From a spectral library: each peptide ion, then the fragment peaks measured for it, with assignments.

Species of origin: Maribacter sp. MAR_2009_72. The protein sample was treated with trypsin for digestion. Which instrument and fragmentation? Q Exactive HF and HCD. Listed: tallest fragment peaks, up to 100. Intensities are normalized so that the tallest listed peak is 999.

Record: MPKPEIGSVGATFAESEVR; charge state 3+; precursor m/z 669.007
1234.596 / 118 "y12-H2O"; 1233.620 / 147;
1225.609 / 124; 1177.537 / 120;
1158.604 / 120; 1096.511 / 141;
1091.534 / 282; 1067.526 / 288;
1066.509 / 357 "y10"; 1062.526 / 827;
1048.497 / 138 "y10-H2O"; 1044.511 / 162;
1009.481 / 210 "y9"; 996.517 / 140 "b10";
977.498 / 113; 976.500 / 111;
974.466 / 115; 952.962 / 144;
946.440 / 110; 938.457 / 524 "y8";
933.480 / 570; 924.505 / 130;
917.444 / 341; 905.455 / 152;
881.920 / 216; 840.430 / 253 "b8";
837.412 / 688 "y7"; 834.414 / 999;
816.405 / 565 "y16-NH3++"; 815.901 / 114 "y16-H2O++";
804.385 / 119; 794.397 / 191;
791.418 / 121; 790.434 / 153;
788.892 / 402; 780.377 / 144;
778.461 / 238; 777.403 / 287;
756.885 / 143; 732.371 / 143;
731.351 / 182; 705.323 / 111;
690.341 / 937 "y6"; 678.331 / 234;
659.855 / 193; 657.367 / 240;
652.297 / 167; 651.336 / 198;
646.350 / 318; 619.304 / 554 "y5";
601.299 / 120 "y5-H2O"; 575.316 / 116;
554.310 / 267; 523.239 / 195;
515.323 / 242; 490.260 / 315 "y4";
435.233 / 276; 431.261 / 115;
425.189 / 631; 406.198 / 286;
344.200 / 200; 341.146 / 110;
326.120 / 893; 313.186 / 164;
300.119 / 152; 277.154 / 429;
274.187 / 246 "y2"; 249.159 / 813;
249.123 / 159; 246.090 / 217;
245.131 / 469; 242.149 / 316;
237.124 / 181 "y4-NH3++"; 233.164 / 162;
230.114 / 123 "GAT internal"; 228.134 / 151 "VGA internal";
226.155 / 197; 221.128 / 264;
218.149 / 116; 217.136 / 155;
216.098 / 143; 215.139 / 247;
213.087 / 124; 212.102 / 176 "GAT-H2O internal";
201.123 / 139; 197.129 / 156;
187.144 / 754; 187.107 / 125;
186.124 / 151; 185.092 / 121;
183.112 / 174; 175.119 / 512 "y1";
171.149 / 157; 171.113 / 473;
169.097 / 195; 159.092 / 228;
159.077 / 110; 157.097 / 128;
147.113 / 519; 143.118 / 423
Probability correct: 99%

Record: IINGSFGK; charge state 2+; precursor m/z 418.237
722.368 / 31; 609.298 / 217 "y6";
592.271 / 30 "y6-NH3"; 495.254 / 61 "y5";
438.239 / 26; 409.324 / 15;
397.600 / 14; 388.157 / 21;
353.183 / 17 "y7-NH3++"; 351.201 / 70 "y3";
328.368 / 18; 304.110 / 19;
259.103 / 23 "NGS internal"; 241.093 / 40 "NGS-H2O internal";
228.134 / 15 "IN internal"; 227.175 / 77 "b2";
225.362 / 15; 215.139 / 24;
213.380 / 42; 204.134 / 69 "y2";
199.180 / 446 "a2"; 186.123 / 17 "y2-H2O";
175.118 / 23; 172.071 / 20 "NG internal";
147.112 / 48 "y1"; 136.075 / 19;
129.102 / 56 "y1-H2O"; 120.081 / 26 "imm(F)";
86.097 / 999 "imm(L/I)"; 84.081 / 41 "imm(K-NH3)";
78.910 / 14; 72.589 / 13;
72.081 / 33; 70.065 / 33;
69.070 / 28; 66.763 / 13;
66.069 / 15; 64.662 / 13
Probability correct: 99%

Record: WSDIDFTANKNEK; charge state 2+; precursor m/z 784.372
1421.620 / 51 "b12"; 1381.665 / 160 "y12";
1294.626 / 263 "y11"; 1276.615 / 42 "y11-H2O";
1179.595 / 210 "y10"; 1162.576 / 49 "y10-NH3";
1066.513 / 772 "y9"; 1049.495 / 98 "y9-NH3";
1048.499 / 46 "y9-H2O"; 951.486 / 444 "y8";
934.470 / 63 "y8-NH3"; 920.408 / 45;
909.466 / 38; 882.397 / 253;
804.419 / 489 "y7"; 787.398 / 43 "y7-NH3";
775.858 / 311 "prec-NH3++"; 775.381 / 103;
766.853 / 77; 766.364 / 66;
762.351 / 57; 756.358 / 56;
749.359 / 40; 703.374 / 257 "y6";
691.330 / 308 "y12++"; 686.343 / 42 "y6-NH3";
682.827 / 44 "y12-NH3++"; 682.327 / 42 "y12-H2O++";
680.313 / 42; 647.817 / 175 "y11++";
632.336 / 179 "y5"; 622.293 / 64;
617.252 / 98 "b5"; 615.322 / 68;
600.231 / 115; 599.249 / 45 "b5-H2O";
590.303 / 131 "y10++"; 558.302 / 51;
541.314 / 161; 533.756 / 77 "y9++";
518.292 / 107 "y4"; 513.316 / 87;
502.227 / 76 "b4"; 500.281 / 46 "y4-H2O";
476.247 / 110 "y8++"; 474.231 / 188 "a4";
457.278 / 87; 457.213 / 80;
442.229 / 37; 431.178 / 89 "SDID internal";
430.245 / 148; 427.255 / 97;
390.199 / 190 "y3"; 389.144 / 538 "b3";
373.170 / 51 "y3-NH3"; 372.118 / 322;
371.136 / 182 "b3-H2O"; 358.209 / 217;
355.234 / 472; 355.159 / 45;
354.108 / 151; 344.145 / 98 "DID internal";
341.182 / 76; 328.186 / 267;
315.145 / 40; 313.187 / 63;
276.155 / 42 "y2"; 274.119 / 202 "b2";
258.145 / 51 "y2-H2O"; 257.092 / 180;
246.123 / 97 "a2"; 244.166 / 366;
243.144 / 65 "NK internal"; 229.117 / 169 "DI internal";
228.113 / 99; 227.175 / 48;
226.155 / 56; 216.098 / 43;
213.385 / 62; 203.066 / 50 "SD internal";
201.122 / 178 "DI-CO internal"; 197.128 / 46;
196.105 / 40; 174.092 / 49;
173.091 / 45 "TA internal"; 171.112 / 55;
170.060 / 115; 169.134 / 92;
159.092 / 999 "imm(W)"; 158.060 / 58;
156.080 / 68; 147.113 / 210 "y1";
145.097 / 40 "TA-CO internal"; 136.076 / 77;
132.080 / 104; 130.086 / 109 "y1-NH3";
130.065 / 254; 129.102 / 224 "y1-H2O";
120.081 / 97 "imm(F)"; 110.071 / 55
Probability correct: 99%

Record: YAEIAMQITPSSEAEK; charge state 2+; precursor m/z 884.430
1620.791 / 135; 1505.767 / 60;
1477.756 / 44; 1410.726 / 88;
1404.709 / 251 "y13"; 1403.708 / 46;
1376.738 / 69; 1317.585 / 701;
1300.564 / 57; 1299.588 / 117;
1291.614 / 347 "y12"; 1276.656 / 243;
1275.638 / 76; 1248.665 / 163;
1247.660 / 56; 1220.564 / 442;
1166.598 / 33; 1105.506 / 231;
1089.541 / 186 "y10"; 1080.538 / 553;
1079.535 / 261; 1072.514 / 176 "y10-NH3";
1052.535 / 184; 1051.536 / 88;
1048.492 / 79; 1009.494 / 111;
1008.505 / 85; 981.503 / 34;
961.482 / 356 "y9"; 921.465 / 36;
920.449 / 38 "b8"; 917.440 / 170;
875.440 / 102; 874.942 / 82;
860.429 / 52; 848.399 / 506 "y8";
846.435 / 76; 845.431 / 43;
830.393 / 35 "y8-H2O"; 807.370 / 70 "b7";
804.375 / 40; 783.912 / 40;
758.402 / 63; 747.352 / 617 "y7";
746.385 / 78; 732.832 / 64;
714.389 / 59; 687.367 / 253;
679.310 / 35 "b6"; 675.341 / 91;
669.355 / 43; 659.295 / 999;
650.783 / 44; 650.295 / 68 "y6";
566.229 / 49; 563.268 / 59 "y5";
548.275 / 104 "b5"; 541.262 / 74;
516.248 / 33; 503.245 / 47;
491.248 / 93; 477.238 / 92 "b4";
474.220 / 125; 473.292 / 111;
472.207 / 33 "PSSEA internal"; 449.239 / 72 "a4";
444.221 / 41; 435.188 / 96;
433.172 / 85; 405.177 / 103;
401.160 / 45; 390.165 / 36;
385.209 / 79 "AEIA internal"; 364.149 / 429 "b3";
363.187 / 216; 357.187 / 147;
347.192 / 65 "y3"; 345.223 / 34;
336.155 / 38 "a3"; 331.143 / 44 "AMQ internal";
325.187 / 125; 314.171 / 127 "AEI internal";
304.113 / 305 "SSE internal"; 286.103 / 355 "SSE-H2O internal";
262.140 / 154; 243.134 / 43;
235.108 / 364 "b2"; 232.140 / 57;
221.129 / 47; 215.138 / 40;
207.112 / 157 "a2"; 203.066 / 83;
201.086 / 57; 197.129 / 85;
175.119 / 35; 169.133 / 56;
147.113 / 173 "y1"; 136.076 / 141 "imm(Y)";
130.086 / 99 "y1-NH3"; 129.102 / 136 "y1-H2O"
Probability correct: 99%